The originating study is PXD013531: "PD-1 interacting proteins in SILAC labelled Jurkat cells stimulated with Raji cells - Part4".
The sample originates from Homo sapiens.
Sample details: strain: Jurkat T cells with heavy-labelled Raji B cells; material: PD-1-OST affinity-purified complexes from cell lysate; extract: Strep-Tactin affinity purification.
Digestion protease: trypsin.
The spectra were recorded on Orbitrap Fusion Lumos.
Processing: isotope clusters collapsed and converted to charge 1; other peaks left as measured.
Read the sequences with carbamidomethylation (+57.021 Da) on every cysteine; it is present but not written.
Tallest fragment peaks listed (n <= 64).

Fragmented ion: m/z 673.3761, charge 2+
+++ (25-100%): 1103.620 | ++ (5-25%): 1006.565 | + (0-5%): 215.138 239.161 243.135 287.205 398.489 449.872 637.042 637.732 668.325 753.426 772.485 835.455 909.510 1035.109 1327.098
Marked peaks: y6 = 753.426, y8 = 909.510, y9 = 1006.565, y10 = 1103.620, b2 = 243.135, y7-NH3 = 835.455, a2 = 215.138
Matches:
1. ELPPGVEELLNK[+8.0142] | 0.90
PTMs: a heavy SILAC label on K12
Chemical formula: C54[13C]6H100N12[15N]2O20
Precursor mass error: -0.3 ppm
Cleavages seen: 4 of 11
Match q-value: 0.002
From protein: Major vault protein (MVP, Q14764)
Species: Homo sapiens
Precursor neutral mass: 1344.738 Da